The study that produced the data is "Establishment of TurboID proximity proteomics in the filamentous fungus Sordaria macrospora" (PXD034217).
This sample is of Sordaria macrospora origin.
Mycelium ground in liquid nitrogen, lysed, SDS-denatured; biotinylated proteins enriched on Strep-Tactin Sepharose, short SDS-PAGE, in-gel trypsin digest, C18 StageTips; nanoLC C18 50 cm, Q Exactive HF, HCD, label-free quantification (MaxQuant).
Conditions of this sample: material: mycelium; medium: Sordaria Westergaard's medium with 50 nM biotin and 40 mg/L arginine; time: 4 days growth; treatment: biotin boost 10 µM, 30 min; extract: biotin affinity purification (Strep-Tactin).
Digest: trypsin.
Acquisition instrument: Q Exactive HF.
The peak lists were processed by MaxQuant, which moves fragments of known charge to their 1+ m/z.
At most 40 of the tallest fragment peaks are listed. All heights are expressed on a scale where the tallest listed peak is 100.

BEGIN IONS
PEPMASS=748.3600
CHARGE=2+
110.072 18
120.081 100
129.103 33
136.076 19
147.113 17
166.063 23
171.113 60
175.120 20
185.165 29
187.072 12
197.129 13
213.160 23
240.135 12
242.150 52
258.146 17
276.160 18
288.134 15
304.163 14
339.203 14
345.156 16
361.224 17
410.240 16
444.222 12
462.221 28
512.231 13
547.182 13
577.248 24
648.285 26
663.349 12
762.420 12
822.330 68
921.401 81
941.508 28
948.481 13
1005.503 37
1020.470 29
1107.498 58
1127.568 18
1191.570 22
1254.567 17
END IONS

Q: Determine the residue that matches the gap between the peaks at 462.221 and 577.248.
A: Delta = 115.027; match: aspartate (D) (residue mass 115.027).

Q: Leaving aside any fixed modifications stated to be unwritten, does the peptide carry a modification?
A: Yes, it is modified: propionamide on C8.

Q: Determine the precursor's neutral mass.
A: 1494.705 Da, calculated as (m/z − 1.00728) × 2.

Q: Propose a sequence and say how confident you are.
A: {"IGAFSVVC(pam)ADADEK": "fairly high, 90%"}

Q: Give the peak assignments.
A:
- imm. F, 120.081
- y8, 921.401
- y7, 822.330
- b2, 171.113
- y10, 1107.498
- b3, 242.150
- y1-H2O, 129.103
- y9, 1020.470
- y4, 462.221
- y6, 648.285
- y5, 577.248
- y2, 276.160
- y1, 147.113
- y11, 1254.567
- y2-H2O, 258.146
- internal AD, 187.072

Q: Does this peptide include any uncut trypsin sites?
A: The peptide contains none.

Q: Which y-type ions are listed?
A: y1, y2, y4, y5, y6, y7, y8, y9, y10 and y11.

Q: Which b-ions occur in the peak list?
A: b2 and b3.

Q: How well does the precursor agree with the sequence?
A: From the calculated m/z, 748.3585, an error of +2.0 ppm follows.